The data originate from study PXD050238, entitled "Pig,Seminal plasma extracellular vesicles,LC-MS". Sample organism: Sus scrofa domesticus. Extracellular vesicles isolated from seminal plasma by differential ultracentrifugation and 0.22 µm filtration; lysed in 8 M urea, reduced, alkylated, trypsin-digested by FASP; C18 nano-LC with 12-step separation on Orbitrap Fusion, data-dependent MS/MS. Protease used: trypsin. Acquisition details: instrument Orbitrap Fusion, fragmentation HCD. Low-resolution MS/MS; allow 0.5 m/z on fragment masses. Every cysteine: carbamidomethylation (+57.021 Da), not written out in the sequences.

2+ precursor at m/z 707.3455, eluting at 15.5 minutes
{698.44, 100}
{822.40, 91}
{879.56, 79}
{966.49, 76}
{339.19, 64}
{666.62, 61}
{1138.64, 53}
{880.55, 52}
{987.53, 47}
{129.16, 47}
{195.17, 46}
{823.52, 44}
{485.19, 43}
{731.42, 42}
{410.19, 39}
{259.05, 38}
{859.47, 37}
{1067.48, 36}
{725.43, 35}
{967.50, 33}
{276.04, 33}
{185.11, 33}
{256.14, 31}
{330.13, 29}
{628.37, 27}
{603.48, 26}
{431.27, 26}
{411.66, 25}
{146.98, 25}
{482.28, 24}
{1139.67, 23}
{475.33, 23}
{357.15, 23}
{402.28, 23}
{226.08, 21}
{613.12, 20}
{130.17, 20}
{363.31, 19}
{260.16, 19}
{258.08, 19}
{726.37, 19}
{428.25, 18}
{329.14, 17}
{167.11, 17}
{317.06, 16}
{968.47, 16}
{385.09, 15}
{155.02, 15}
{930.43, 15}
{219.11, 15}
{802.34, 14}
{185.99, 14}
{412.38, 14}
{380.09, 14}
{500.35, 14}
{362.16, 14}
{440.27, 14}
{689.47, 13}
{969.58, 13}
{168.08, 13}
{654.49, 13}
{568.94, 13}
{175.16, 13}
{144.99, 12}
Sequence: QM(+15.99)ATSGPPPEGGLR (99%)
Mods: oxidation on M2
Elemental formula: C58H96N18O21S
Monoisotopic mass: 1412.6718 Da
Precursor mass error: +3.3 ppm
Explained intensity: 49%
Bond coverage: 9 of 13
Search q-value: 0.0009
From protein: Small VCP interacting protein (SVIP, A0A8D1KD96)
Protein positions: 60-73
Neutral mass: 1412.676 Da
Peak labels: 175.16: y1, 402.28: y4, 628.37: y6, 725.43: y7, 363.31: y7++, 822.40: y8, 411.66: y8++, 879.56: y9, 440.27: y9++, 966.49: y10, 1067.48: y11, 1138.64: y12, 276.04: b2, 258.08: b2-H2O, 259.05: b2-NH3, 329.14: b3-H2O, 330.13: b3-NH3, 431.27: b4-NH3 or y9-H2O++, 698.44: p-H2O++, 726.37: y7 isotope, 823.52: y8 isotope, 880.55: y9 isotope, 967.50: y10 isotope, 1139.67: y12 isotope